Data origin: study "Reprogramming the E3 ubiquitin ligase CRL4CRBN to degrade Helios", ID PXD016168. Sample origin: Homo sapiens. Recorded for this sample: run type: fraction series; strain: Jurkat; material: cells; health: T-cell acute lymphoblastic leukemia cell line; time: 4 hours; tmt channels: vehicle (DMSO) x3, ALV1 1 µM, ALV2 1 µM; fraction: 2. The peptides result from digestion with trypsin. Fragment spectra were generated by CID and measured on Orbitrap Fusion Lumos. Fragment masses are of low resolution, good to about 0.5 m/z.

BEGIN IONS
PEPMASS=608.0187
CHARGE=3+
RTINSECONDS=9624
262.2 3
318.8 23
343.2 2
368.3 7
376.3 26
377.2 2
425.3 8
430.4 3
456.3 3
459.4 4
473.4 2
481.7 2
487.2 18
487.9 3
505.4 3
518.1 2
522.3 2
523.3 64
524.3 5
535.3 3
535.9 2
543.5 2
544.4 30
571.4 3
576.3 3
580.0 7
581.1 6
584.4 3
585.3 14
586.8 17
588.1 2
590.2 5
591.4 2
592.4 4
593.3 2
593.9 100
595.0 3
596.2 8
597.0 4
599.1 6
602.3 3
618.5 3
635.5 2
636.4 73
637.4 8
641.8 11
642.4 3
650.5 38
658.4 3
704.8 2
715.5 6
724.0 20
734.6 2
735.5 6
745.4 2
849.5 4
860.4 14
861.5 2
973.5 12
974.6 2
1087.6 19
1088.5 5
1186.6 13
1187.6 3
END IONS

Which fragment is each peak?
376.3 -> y(1), 523.3 -> y(2), 262.2 -> y(2)++, 636.4 -> y(3), 318.8 -> y(3)++, 735.5 -> y(4), 368.3 -> y(4)++, 849.5 -> y(5), 425.3 -> y(5)++, 343.2 -> b(1), 456.3 -> b(2), 658.4 -> b(4), 745.4 -> b(5), 860.4 -> b(6), 973.5 -> b(7), 487.2 -> b(7)++, 1087.6 -> b(8), 544.4 -> b(8)++, 1186.6 -> b(9), 593.9 -> b(9)++, 650.5 -> b(10)++, 724.0 -> b(11)++, 535.3 -> b(8)-H2O++, 377.2 -> y(1) 13C, 524.3 -> y(2) 13C, 637.4 -> y(3) 13C, 861.5 -> b(6) 13C, 974.6 -> b(7) 13C, 1088.5 -> b(8) 13C, 1187.6 -> b(9) 13C

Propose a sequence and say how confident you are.
[TMT6plex]-LLSDSDLNVLM[Oxidation]K[TMT6plex]
Assignment confidence: 99%

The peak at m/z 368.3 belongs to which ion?
The peak at m/z 368.3 belongs to y(4)++, i.e. the last 4 residues (VLMK), charge 2+.